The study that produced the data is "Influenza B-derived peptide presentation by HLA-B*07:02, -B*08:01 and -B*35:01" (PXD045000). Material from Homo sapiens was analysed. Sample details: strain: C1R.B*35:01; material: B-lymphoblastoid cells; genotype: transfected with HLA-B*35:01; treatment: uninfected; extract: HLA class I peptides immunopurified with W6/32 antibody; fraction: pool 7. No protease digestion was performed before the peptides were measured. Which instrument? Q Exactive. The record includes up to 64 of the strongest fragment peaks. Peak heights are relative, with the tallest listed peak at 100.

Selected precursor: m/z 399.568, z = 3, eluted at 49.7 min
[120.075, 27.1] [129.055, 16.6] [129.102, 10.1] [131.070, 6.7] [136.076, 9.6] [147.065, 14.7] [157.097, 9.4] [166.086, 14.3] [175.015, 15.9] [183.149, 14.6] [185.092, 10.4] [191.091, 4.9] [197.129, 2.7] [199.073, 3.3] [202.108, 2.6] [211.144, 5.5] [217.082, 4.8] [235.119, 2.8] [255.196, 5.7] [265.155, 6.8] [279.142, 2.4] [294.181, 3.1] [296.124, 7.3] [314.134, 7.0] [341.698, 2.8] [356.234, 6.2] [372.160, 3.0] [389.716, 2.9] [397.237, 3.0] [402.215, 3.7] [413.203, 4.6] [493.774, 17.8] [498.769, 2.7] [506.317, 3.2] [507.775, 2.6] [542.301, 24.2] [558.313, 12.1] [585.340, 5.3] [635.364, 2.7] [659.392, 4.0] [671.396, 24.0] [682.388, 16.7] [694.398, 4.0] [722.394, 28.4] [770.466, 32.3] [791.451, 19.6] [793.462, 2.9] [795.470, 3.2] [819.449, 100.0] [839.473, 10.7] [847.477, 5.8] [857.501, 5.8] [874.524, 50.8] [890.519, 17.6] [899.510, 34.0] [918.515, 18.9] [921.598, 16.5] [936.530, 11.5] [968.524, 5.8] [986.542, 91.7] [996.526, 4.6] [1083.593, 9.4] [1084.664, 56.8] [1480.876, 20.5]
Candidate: LPSEVLRHVF
Chance of being right: 0.99
Mods: none; Monoisotopic mass: 1195.6713 Da; Intensity explained: 38%; Backbone bonds with an ion: 9 of 9; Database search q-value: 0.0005; Species: Homo sapiens; Order not shown by the fragments: none
Annotation:
[120.075, 27.1] [?] [129.055, 16.6] [?] [129.102, 10.1] [?] [131.070, 6.7] [?] [136.076, 9.6] [?] [147.065, 14.7] [?] [157.097, 9.4] [?] [166.086, 14.3] [y1] [175.015, 15.9] [?] [183.149, 14.6] [a2] [185.092, 10.4] [?] [191.091, 4.9] [?] [197.129, 2.7] [?] [199.073, 3.3] [?] [202.108, 2.6] [?] [211.144, 5.5] [b2] [217.082, 4.8] [?] [235.119, 2.8] [?] [255.196, 5.7] [?] [265.155, 6.8] [y2] [279.142, 2.4] [?] [294.181, 3.1] [?] [296.124, 7.3] [internal PSE-18] [314.134, 7.0] [internal PSE] [341.698, 2.8] [?] [356.234, 6.2] [?] [372.160, 3.0] [?] [389.716, 2.9] [?] [397.237, 3.0] [?] [402.215, 3.7] [y3] [413.203, 4.6] [internal PSEV] [493.774, 17.8] [y8^2+] [498.769, 2.7] [?] [506.317, 3.2] [internal VLRH] [507.775, 2.6] [?] [542.301, 24.2] [y9^2+] [558.313, 12.1] [y4] [585.340, 5.3] [?] [635.364, 2.7] [?] [659.392, 4.0] [?] [671.396, 24.0] [y5] [682.388, 16.7] [internal PSEVLR] [694.398, 4.0] [?] [722.394, 28.4] [?] [770.466, 32.3] [y6] [791.451, 19.6] [?] [793.462, 2.9] [?] [795.470, 3.2] [b7] [819.449, 100.0] [?] [839.473, 10.7] [?] [847.477, 5.8] [?] [857.501, 5.8] [?] [874.524, 50.8] [?] [890.519, 17.6] [?] [899.510, 34.0] [y7] [918.515, 18.9] [?] [921.598, 16.5] [?] [936.530, 11.5] [?] [968.524, 5.8] [y8-18] [986.542, 91.7] [y8] [996.526, 4.6] [?] [1083.593, 9.4] [y9] [1084.664, 56.8] [?] [1480.876, 20.5] [?]